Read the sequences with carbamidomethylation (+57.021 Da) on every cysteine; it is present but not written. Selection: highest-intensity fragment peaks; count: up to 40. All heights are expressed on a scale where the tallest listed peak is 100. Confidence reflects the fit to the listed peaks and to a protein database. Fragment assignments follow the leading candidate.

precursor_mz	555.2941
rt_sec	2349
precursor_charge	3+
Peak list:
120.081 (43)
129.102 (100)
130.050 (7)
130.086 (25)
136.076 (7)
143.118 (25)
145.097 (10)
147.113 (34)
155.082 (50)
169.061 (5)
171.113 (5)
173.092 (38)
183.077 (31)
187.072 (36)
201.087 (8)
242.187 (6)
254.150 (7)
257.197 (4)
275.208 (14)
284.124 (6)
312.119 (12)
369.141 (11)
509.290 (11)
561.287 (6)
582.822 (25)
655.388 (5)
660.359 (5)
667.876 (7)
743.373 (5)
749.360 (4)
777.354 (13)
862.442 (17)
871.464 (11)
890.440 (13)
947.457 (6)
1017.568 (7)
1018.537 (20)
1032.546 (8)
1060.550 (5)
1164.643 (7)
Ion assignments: 120.081 -> Imm-F; 129.102 -> y1-H2O; 130.086 -> y1-NH3; 143.118 -> internal GI-CO; 147.113 -> y1; 169.061 -> internal EG-H2O; 171.113 -> internal GI; 173.092 -> a2; 183.077 -> b2-H2O; 187.072 -> internal EG; 201.087 -> b2; 242.187 -> internal LK; 257.197 -> y2-H2O; 275.208 -> y2; 312.119 -> b3-H2O; 369.141 -> b4-H2O; 509.290 -> y8(2+); 582.822 -> y9(2+); 667.876 -> y11(2+); 1017.568 -> y8; 1164.643 -> y9
Proposed sequence: EAEGIFTDREQLKK, 90%
PTMs: none
Precursor error: +1.7 ppm
Intensity explained: 69%
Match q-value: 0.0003
Protein match: Tex protein, putative (TDE_1012, Q73NY8)
Location: 526-539
Taxon: Treponema denticola
Observed mass: 1662.860 Da

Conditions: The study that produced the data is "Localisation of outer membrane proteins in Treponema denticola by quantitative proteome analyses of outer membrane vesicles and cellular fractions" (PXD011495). The biological source of the sample is Treponema denticola ATCC 35405. The sample: strain: ATCC 35405. Proteolytic enzyme: trypsin. The measurements used Q Exactive as the mass spectrometer and HCD for fragmentation.